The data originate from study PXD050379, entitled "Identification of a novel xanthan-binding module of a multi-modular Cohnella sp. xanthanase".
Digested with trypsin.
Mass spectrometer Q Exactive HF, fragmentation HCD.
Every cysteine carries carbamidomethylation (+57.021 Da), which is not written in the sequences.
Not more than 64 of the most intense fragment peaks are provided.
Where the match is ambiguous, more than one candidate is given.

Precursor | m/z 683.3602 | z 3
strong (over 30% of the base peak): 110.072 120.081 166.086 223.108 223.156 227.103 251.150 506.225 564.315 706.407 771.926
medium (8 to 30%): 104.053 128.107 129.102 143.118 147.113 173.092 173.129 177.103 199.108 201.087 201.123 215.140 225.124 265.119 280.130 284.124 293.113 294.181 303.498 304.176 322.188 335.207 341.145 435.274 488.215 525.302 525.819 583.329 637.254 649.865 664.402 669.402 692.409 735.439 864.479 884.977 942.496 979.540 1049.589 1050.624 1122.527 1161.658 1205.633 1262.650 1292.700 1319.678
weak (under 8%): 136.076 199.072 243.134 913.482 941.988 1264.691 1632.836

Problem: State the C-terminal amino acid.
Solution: Residue: phenylalanine (F).

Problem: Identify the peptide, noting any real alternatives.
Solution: HIALEPLAERPAIMPEGGF
Reliability: 99%

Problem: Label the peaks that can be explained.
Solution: y1 at 166.086; y2 at 223.108; y3 at 280.130; y5 at 506.225; b2 at 251.150; b3 at 322.188; b4 at 435.274; b5 at 564.315; b12^2 at 649.865; b13^2 at 706.407; b14^2 at 771.926; b16^2 at 884.977; b17^2 at 913.482; b18^2 at 941.988; y5-H2O at 488.215; b3-H2O at 304.176; a2 at 223.156; AE-CO internal at 173.092; EP-CO internal at 199.108; AE internal at 201.087; LE-CO internal at 215.140; LE-H2O internal at 225.124; EP internal at 227.103; LE internal at 243.134; PEG internal at 284.124; PEGG internal at 341.145; M immonium at 104.053; H immonium at 110.072; F immonium at 120.081; b18^2 isotope at 942.496

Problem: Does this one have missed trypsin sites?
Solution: None present.

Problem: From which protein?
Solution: Gfo/Idh/MocA family oxidoreductase (KB449_21185, A0ABT6TKY3, Cohnella hashimotonis), residues 344 to 362.

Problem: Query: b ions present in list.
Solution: b2, b3, b4, b5, b12, b13, b14, b16, b17 and b18.